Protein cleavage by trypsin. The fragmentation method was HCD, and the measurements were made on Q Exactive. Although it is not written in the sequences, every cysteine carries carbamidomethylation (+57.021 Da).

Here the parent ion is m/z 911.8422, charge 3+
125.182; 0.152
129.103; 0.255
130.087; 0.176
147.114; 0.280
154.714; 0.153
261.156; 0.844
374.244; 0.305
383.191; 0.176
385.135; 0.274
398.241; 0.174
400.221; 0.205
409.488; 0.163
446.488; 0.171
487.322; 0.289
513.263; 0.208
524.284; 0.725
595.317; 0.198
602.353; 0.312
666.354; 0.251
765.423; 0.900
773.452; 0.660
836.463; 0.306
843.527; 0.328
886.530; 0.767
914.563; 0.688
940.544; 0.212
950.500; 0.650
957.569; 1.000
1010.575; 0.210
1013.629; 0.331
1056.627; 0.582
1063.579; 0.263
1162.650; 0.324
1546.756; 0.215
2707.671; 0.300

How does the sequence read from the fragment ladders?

A neutral mass of 2732.505 Da follows from the precursor at m/z 911.8422 with charge 3+.

For the y series, read from the C-terminus and start from water plus a proton (19.018):
y1 147.114: +128.096 = K
y2 261.156: +114.042 = N
y3 374.244: +113.088 = L/I
y4 487.322: +113.078 = L/I
y5 602.353: +115.031 = D
y6 773.452: +171.099 = K(+43.01)
y7 886.530: +113.078 = L/I
y8 957.569: +71.039 = A
y9 1056.627: +99.058 = V
From the last y ion to the whole peptide (MH+): 1676.89 = a gap, not read here

Reading from the N-terminal end, the b series starts at a proton (1.007):
b 524.284: +523.277 = a gap, not read here
b 595.317: +71.033 = A
b 666.354: +71.037 = A
b 765.423: +99.069 = V
b 836.463: +71.040 = A
b 950.500: +114.037 = tentatively N, or G + G
b 1063.579: +113.079 = L/I
b 1162.650: +99.071 = V

Across the two ladders, b 1162.650 to the complement of y 1056.627: 515.24 = a gap, not read here

Together the steps give [523.277]AAVA[114.037]LV[515.24]VALK(+43.01)DLLNK, with each open stretch written as its mass. Each L may be isoleucine.

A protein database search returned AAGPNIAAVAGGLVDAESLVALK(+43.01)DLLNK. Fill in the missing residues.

The gap of 523.277 is AAGPNI, calculated 523.275.
The gap of 114.037 is GG, calculated 114.043.
The gap of 515.24 is DAESL, calculated 515.223.
Whole peptide: calculated 2732.507 Da, measured 2732.505.

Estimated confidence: 0.90
Assigned peaks:
129.10,y1-H2O
130.09,y1-NH3
147.11,y1
261.16,y2
374.24,y3
400.22,int LK(+43.01)D
487.32,y4
524.28,b6
595.32,b7
602.35,y5
666.35,b8
765.42,b9
773.45,y6
836.46,b10
886.53,y7
940.54,y8-NH3
950.50,b12
957.57,y8
1056.63,y9
1063.58,b13
1162.65,b14
1546.76,b18-H2O